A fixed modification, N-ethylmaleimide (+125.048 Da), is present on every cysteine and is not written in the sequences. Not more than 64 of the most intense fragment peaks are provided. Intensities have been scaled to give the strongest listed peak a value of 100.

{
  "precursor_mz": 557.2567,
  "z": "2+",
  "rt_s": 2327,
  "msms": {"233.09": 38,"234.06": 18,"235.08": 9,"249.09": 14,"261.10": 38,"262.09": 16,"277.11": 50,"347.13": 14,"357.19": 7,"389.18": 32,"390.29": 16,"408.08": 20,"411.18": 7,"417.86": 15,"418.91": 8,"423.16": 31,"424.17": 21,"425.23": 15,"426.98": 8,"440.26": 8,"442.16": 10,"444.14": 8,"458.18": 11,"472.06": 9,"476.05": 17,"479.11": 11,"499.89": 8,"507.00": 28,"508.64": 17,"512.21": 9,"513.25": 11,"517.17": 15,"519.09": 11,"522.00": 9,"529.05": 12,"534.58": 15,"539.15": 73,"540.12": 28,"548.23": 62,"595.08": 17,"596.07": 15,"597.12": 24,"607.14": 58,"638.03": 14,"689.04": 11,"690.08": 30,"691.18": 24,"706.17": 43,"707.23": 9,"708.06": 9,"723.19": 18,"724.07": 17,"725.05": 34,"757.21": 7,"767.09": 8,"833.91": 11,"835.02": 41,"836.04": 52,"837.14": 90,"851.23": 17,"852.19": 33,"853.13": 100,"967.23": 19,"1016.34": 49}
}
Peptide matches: {"FEMVMETAR": "confident"}
Mods: none
Chemical formula: C47H76N12O15S2
Monoisotopic mass: 1112.4995 Da
Error: -0.5 ppm
Matched intensity: 28%
Cleavages seen: 5 of 8
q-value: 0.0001
Precursor neutral mass: 1112.499 Da
Order not fixed by the main ion series: F1-E2, T7-R9
Identified fragments: 249.09: a2 | 277.11: b2 | 347.13: y3 | 408.08: b3 | 476.05: y4 | 507.00: b4 | 548.23: parent-H2O 2+ | 607.14: y5 | 638.03: b5 | 706.17: y6 | 707.23: y6 M+1 | 767.09: b6 | 837.14: y7

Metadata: The peptides result from digestion with trypsin. Instrument: Orbitrap Fusion Lumos, CID. Fragment masses are of low resolution, good to about 0.5 m/z.